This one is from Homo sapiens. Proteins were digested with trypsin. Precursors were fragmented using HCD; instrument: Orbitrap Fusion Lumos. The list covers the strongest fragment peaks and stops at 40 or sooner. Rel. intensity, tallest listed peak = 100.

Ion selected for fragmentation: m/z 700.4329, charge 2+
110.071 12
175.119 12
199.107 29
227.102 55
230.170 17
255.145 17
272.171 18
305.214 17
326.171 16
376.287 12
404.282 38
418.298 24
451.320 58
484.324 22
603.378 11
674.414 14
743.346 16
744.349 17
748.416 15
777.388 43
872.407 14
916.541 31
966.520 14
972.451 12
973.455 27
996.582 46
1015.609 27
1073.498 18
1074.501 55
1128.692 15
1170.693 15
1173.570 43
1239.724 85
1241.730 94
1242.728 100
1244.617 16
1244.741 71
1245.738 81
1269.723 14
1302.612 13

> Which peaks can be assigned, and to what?
* 175.12 = y1
* 255.15 = y2-NH3
* 272.17 = y2
* 305.21 = whole tag
* 376.29 = a1
* 404.28 = b1
* 484.32 = y4
* 603.38 = b3
* 674.41 = b4
* 916.54 = b6
* 996.58 = y9
* 1015.61 = b7
* 1128.69 = b8

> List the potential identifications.
(tmtpro)-VAQALEVIPR
Estimated confidence: 0.99

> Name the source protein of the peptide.
T-complex protein 1 subunit gamma (CCT3, P49368), residues 440 to 449.

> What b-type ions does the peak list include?
b1, b3, b4, b6, b7 and b8.